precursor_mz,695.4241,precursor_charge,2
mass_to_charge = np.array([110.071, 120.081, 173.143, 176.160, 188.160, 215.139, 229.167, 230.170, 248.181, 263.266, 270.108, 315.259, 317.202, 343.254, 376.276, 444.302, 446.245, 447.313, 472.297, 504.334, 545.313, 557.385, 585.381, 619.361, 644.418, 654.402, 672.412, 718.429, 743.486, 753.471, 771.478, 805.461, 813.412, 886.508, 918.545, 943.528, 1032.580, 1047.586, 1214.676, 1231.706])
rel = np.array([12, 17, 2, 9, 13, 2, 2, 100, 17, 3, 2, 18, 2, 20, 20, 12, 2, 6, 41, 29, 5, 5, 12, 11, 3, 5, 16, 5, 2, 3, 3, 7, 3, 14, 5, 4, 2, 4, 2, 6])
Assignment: [TMT6plex]-LELSVDGAK[TMT6plex], 99%
Molecular formula: C56[13C]8H110N12[15N]2O19
Mass error: +4.0 ppm
Bonds covered: 8 of 8
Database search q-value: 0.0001
Peaks accounted for:
376.276 y1 +K[TMT6plex]
447.313 y2 +A
504.334 y3 +G
619.361 y4 +D
718.429 y5 +V
805.461 y6 +S
918.545 y7 +L
1047.586 y8 +E
343.254 b1 +[TMT6plex]-L
472.297 b2 +E
585.381 b3 +L
672.412 b4 +S
771.478 b5 +V
886.508 b6 +D
943.528 b7 +G
654.402 b4-H2O
753.471 b5-H2O
315.259 a1
444.302 a2
557.385 a3
644.418 a4
743.486 a5
230.170 cleaved tag

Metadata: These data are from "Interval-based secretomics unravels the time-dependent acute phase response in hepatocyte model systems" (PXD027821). Source organism: Homo sapiens. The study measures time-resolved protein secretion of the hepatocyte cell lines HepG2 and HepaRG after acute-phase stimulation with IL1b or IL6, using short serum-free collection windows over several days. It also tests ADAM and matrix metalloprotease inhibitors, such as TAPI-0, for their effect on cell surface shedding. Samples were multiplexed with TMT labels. Secretomes dried, processed by SP3, digested with trypsin/LysC, TMT-labelled, pooled, high-pH reversed-phase fractionated into 8 fractions; nanoLC C18 50 cm, DDA on Q Exactive Plus or Orbitrap Fusion Lumos. Experimental condition: material: secretome (cell culture supernatant). Protein cleavage by trypsin.